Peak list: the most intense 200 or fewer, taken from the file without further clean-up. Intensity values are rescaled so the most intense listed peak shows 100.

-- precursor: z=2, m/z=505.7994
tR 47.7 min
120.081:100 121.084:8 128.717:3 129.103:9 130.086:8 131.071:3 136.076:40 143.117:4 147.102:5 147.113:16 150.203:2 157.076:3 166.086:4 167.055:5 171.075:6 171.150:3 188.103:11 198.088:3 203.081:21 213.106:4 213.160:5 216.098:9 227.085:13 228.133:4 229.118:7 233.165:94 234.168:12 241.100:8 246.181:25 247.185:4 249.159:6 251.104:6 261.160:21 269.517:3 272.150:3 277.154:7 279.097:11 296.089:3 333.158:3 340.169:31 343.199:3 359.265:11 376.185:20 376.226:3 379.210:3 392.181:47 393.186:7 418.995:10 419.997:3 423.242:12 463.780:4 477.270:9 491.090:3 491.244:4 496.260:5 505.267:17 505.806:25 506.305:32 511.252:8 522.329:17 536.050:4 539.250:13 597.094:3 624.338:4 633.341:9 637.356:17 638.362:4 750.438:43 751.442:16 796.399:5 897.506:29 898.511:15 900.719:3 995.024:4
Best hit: IFIDYIVK
ID confidence: near certain, 99%
Mods: none
Theoretical neutral mass: 1009.5848 Da
Mass error: -0.6 ppm
Neutral mass: 1009.584 Da
Residues whose order the peaks leave open: none
Assigned peaks:
  147.113 y1
  246.181 y2
  359.265 y3
  522.329 y4
  637.356 y5
  750.438 y6
  897.506 y7
  261.160 b2
  129.103 y1-H2O
  130.086 y1-NH3
  233.165 a2
  213.160 int IV
  229.118 int ID
  249.159 int YI-CO
  251.104 int DY-CO
  277.154 int YI
  279.097 int DY
  376.185 int FID
  392.181 int IDY
  505.267 int IDYI
  539.250 int FIDY
  120.081 F immonium
  136.076 Y immonium
  121.084 F immonium M+1
  234.168 a2 M+1
  247.185 y2 M+1
  393.186 int IDY M+1
  638.362 y5 M+1
  751.442 y6 M+1
  898.511 y7 M+1

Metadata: Proteins were cut into peptides with trypsin. Acquisition: HCD on Q Exactive HF.